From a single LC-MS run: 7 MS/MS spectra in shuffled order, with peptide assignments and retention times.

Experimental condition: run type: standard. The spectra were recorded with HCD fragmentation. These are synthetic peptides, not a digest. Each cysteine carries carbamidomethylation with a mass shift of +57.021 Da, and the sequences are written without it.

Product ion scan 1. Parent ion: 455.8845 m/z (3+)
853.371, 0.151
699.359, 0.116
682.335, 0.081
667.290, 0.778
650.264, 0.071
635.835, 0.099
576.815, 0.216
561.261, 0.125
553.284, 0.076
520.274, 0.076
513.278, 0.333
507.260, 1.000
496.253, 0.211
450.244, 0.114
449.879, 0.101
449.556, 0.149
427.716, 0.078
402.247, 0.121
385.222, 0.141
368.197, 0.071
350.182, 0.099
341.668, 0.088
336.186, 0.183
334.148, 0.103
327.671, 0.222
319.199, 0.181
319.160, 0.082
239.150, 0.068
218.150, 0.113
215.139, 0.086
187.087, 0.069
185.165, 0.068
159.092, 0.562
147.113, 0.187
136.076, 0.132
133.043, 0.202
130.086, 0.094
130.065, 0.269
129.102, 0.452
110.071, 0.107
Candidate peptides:
  KQQQWCGMTAK, very high
Identified fragments: 129.10 [y1-H2O]; 130.09 [y1-NH3]; 133.04 [imm. C(cam)]; 147.11 [y1]; 159.09 [imm. W]; 218.15 [y2]; 239.15 [b2-H2O]; 319.20 [y3]; 334.15 [y6^2]; 341.67 [b5-NH3^2]; 350.18 [b5^2]; 368.20 [b3-NH3]; 385.22 [b3]; 449.88 [precursor-H2O^3]; 496.25 [b4-NH3]; 507.26 [y5]; 513.28 [b4]; 650.26 [y6-NH3]; 667.29 [y6]; 682.34 [b5-NH3]; 699.36 [b5]; 853.37 [y7]
Elution time: 20.1 minutes

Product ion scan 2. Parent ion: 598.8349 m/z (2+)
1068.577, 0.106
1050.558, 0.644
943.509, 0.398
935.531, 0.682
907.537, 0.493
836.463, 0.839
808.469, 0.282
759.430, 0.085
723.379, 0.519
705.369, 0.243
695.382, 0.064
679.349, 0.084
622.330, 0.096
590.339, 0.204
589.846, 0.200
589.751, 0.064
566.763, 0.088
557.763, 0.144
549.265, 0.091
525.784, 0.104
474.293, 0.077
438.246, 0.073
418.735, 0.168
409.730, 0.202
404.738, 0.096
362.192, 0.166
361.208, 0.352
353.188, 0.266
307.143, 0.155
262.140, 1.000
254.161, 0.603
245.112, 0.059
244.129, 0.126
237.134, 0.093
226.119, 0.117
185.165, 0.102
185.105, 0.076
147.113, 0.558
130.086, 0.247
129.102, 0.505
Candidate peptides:
  PRPSPSTLVDK, very high
Identified fragments: 129.10 [y1-H2O]; 130.09 [y1-NH3]; 147.11 [y1]; 237.13 [b2-NH3]; 244.13 [y2-H2O]; 245.11 [y2-NH3]; 254.16 [b2]; 262.14 [y2]; 353.19 [b7-H2O^2]; 361.21 [y3]; 362.19 [b7^2]; 409.73 [b8-H2O^2]; 418.74 [b8^2]; 438.25 [b4]; 474.29 [y4]; 525.78 [b10^2]; 622.33 [b6]; 695.38 [a7]; 705.37 [b7-H2O]; 723.38 [b7]; 759.43 [y7]; 808.47 [a8]; 836.46 [b8]; 907.54 [a9]; 935.53 [b9]; 943.51 [y9]; 1050.56 [b10]
Elution time: 20.9 minutes

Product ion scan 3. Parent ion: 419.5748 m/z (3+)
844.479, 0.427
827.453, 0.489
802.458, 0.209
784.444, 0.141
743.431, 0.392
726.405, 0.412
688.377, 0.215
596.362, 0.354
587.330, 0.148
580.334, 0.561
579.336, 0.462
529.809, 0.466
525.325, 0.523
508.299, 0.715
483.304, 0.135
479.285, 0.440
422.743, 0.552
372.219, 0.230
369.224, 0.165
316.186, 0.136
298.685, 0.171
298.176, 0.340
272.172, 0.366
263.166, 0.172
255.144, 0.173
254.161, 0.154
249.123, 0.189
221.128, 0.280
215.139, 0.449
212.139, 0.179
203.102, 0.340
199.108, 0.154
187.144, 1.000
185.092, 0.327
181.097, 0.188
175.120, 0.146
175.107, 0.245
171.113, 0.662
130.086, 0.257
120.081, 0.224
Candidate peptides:
  PTTLTFAPRPR, very high
Identified fragments: 120.08 [imm. F]; 171.11 [a2]; 175.11 [int(TT-CO)]; 175.12 [y1]; 181.10 [b2-H2O]; 185.09 [int(TT-H2O)]; 187.14 [int(TL-CO)]; 199.11 [b2]; 203.10 [int(TT)]; 215.14 [int(TL)]; 221.13 [int(TF-CO)]; 249.12 [int(TF)]; 254.16 [y2-H2O]; 255.14 [y2-NH3]; 263.17 [y4^2]; 272.17 [y2]; 298.18 [int(TTL-H2O)]; 298.69 [y5^2]; 316.19 [int(TTL)]; 372.22 [y6^2]; 422.74 [y7^2]; 479.29 [y8^2]; 508.30 [y4-NH3]; 525.33 [y4]; 529.81 [y9^2]; 579.34 [y5-NH3]; 580.33 [y10^2]; 596.36 [y5]; 726.41 [y6-NH3]; 743.43 [y6]; 827.45 [y7-NH3]; 844.48 [y7]
Elution time: 28.7 minutes

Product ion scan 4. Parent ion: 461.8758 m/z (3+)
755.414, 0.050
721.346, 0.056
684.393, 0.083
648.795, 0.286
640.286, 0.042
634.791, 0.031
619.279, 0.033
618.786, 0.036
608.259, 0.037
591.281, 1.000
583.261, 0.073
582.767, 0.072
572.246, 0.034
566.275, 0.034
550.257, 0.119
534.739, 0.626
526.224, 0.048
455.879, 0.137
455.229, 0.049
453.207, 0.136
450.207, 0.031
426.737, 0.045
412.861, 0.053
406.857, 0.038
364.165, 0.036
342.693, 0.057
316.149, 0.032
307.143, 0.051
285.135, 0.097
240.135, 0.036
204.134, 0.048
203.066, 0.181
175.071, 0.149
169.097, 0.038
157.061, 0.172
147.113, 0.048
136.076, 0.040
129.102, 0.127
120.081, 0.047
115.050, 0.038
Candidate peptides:
  SDLYRCQPCGK, very high
Identified fragments: 129.10 [y1-H2O]; 136.08 [imm. Y]; 147.11 [y1]; 175.07 [a2]; 203.07 [b2]; 204.13 [y2]; 316.15 [b3]; 364.17 [y3]; 453.21 [y7^2]; 526.22 [y8-NH3^2]; 534.74 [y8^2]; 572.25 [y5-NH3]; 582.77 [y9-NH3^2]; 591.28 [y9^2]; 608.26 [int(YRCQ)]; 640.29 [y10-NH3^2]; 648.80 [y10^2]
Elution time: 17.2 minutes

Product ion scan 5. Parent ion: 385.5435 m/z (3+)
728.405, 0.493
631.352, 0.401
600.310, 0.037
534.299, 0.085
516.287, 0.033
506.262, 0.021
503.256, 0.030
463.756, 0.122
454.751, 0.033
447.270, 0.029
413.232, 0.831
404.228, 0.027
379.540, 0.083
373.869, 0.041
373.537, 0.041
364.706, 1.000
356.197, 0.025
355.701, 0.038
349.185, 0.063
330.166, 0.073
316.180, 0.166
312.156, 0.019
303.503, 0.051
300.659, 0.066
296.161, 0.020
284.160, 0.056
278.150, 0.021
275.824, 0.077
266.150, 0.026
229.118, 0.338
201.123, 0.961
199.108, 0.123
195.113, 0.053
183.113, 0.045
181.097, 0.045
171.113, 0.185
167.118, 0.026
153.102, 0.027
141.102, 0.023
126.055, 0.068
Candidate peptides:
  DLTPPPSSRGK, very high
Identified fragments: 167.12 [int(PP-CO)]; 171.11 [int(TP-CO)]; 181.10 [int(TP-H2O)]; 195.11 [int(PP)]; 199.11 [int(TP)]; 201.12 [a2]; 229.12 [b2]; 275.82 [y8^3]; 278.15 [int(TPP-H2O)]; 296.16 [int(TPP)]; 312.16 [b3-H2O]; 316.18 [y6^2]; 330.17 [b3]; 355.70 [y7-H2O^2]; 364.71 [y7^2]; 379.54 [precursor-H2O^3]; 404.23 [y8-H2O^2]; 413.23 [y8^2]; 447.27 [y4]; 454.75 [y9-H2O^2]; 463.76 [y9^2]; 506.26 [b5-H2O]; 516.29 [y5-H2O]; 534.30 [y5]; 631.35 [y6]; 728.41 [y7]
Elution time: 15.9 minutes

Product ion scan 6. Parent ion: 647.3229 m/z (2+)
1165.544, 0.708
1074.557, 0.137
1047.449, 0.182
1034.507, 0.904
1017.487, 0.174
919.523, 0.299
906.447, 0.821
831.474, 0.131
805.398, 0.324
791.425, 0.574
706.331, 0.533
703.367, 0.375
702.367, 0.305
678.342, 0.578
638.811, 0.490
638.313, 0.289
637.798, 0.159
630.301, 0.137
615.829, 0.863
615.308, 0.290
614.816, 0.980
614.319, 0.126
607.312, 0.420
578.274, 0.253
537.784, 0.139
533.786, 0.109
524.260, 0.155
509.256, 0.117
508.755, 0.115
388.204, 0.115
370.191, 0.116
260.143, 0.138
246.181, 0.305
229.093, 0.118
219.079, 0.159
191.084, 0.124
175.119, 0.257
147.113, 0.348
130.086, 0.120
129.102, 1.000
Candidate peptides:
  KMQTVQCATAR, very high
Identified fragments: 175.12 [y1]; 260.14 [b2]; 370.19 [b3-H2O]; 388.20 [b3]; 508.76 [y9-H2O^2]; 509.26 [y9-H2O^2 isotope]; 578.27 [y5]; 638.81 [precursor-NH3^2]; 706.33 [y6]; 805.40 [y7]; 906.45 [y8]; 1017.49 [y9-NH3]; 1034.51 [y9]; 1165.54 [y10]
Elution time: 14.4 minutes

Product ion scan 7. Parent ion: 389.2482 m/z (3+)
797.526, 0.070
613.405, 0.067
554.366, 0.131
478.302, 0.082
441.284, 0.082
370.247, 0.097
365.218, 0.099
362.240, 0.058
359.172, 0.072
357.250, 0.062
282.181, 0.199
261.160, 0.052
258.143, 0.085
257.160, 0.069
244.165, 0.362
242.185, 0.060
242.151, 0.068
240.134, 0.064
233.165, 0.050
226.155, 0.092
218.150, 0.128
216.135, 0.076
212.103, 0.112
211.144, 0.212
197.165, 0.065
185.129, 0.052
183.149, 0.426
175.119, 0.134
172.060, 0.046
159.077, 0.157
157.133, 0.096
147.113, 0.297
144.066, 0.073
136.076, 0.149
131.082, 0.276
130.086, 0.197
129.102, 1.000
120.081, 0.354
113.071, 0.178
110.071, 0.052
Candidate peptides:
  GTPLALKQLPK, very high
Identified fragments: 129.10 [y1-H2O]; 130.09 [y1-NH3]; 131.08 [a2]; 147.11 [y1]; 159.08 [b2]; 226.16 [y2-H2O]; 244.17 [y2]; 282.18 [int(PLA)]; 357.25 [y3]; 370.25 [int(LKQ)]; 441.28 [int(ALKQ)]; 613.41 [y5]; 797.53 [y7]
Elution time: 30.7 minutes